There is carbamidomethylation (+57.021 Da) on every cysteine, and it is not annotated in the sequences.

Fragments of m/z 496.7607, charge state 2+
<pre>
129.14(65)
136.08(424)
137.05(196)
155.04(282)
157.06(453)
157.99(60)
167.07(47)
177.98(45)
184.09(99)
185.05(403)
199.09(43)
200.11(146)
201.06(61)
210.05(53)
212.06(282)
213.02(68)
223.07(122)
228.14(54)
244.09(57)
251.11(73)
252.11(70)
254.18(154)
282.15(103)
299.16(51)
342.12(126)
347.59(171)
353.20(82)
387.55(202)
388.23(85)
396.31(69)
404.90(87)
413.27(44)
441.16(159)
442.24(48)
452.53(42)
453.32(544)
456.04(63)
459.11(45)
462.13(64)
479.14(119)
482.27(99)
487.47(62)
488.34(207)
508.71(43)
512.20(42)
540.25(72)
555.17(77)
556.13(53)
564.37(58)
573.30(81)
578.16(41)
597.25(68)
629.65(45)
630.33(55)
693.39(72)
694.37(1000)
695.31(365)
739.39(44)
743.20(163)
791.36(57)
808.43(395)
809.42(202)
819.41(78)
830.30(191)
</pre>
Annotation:
mz,ion
155.04,y1
157.06,a2
167.07,b2-18
185.05,b2
254.18,y2
282.15,b3-17
299.16,b3
347.59,y6^2+
353.20,y3
404.90,y7^2+
453.32,y8^2+
482.27,y4
597.25,y5
694.37,y6
695.31,y6 isotope
739.39,b7
791.36,y7-17
808.43,y7
809.42,y7 isotope
Potential peptides:
#1 SPNPDEVVK[Label:13C(6)15N(2)], very high
PTMs: a heavy SILAC label on K9
Error: +0.3 ppm
Matched intensity: 52%
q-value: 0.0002
Species: Saccharomyces cerevisiae
Precursor neutral mass: 991.507 Da
Order not fixed by the main ion series: none

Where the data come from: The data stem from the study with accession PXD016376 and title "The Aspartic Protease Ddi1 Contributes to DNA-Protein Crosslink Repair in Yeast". In terms of species, the sample is from Saccharomyces cerevisiae. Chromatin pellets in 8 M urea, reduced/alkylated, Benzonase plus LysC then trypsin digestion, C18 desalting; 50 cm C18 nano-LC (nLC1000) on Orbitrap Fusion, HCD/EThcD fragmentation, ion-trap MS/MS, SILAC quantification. Experimental condition: material: chromatin fraction. Enzymatic digestion was performed using trypsin. Fragment spectra were generated by HCD and measured on Orbitrap Fusion. Fragment m/z values are accurate only to about 0.5.